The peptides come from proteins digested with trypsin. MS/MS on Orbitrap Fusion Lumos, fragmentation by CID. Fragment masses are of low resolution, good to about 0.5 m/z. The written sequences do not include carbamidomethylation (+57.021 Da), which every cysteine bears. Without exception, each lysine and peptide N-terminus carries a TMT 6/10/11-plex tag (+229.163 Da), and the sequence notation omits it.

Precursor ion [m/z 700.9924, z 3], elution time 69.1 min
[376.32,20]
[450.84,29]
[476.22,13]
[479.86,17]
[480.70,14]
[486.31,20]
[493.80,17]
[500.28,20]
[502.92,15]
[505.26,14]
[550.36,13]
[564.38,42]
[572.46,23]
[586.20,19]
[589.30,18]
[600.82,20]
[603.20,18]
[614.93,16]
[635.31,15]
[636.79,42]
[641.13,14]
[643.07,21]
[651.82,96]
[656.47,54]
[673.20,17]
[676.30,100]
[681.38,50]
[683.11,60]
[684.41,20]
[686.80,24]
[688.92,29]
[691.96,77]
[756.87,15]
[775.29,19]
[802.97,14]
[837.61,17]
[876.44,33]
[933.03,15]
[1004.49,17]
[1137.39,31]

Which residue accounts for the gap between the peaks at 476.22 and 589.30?
The interval measures 113.08 and matches leucine or isoleucine (L/I), residue mass 113.08.

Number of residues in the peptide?
Residue count: 16.

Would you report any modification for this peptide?
Yes. Modification entry: oxidation on M1 and phosphorylation on S5.

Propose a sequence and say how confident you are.
M(ox)EDIS(ph)PVQTDALDSVR
Chance of being right: 0.99
Lower-ranked matches: nothing close

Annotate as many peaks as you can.
476.22 = y4 | 502.92 = y9(2+) | 564.38 = b8-H3PO4(2+) | 589.30 = y5 | 600.82 = y11(2+) | 603.20 = b3-H2O | 614.93 = b9-H3PO4(2+) | 635.31 = y12-H3PO4(2+) | 684.41 = y12(2+) | 691.96 = y13-H3PO4(2+) | 756.87 = b11(2+) | 775.29 = y7 | 876.44 = y8 | 1004.49 = y9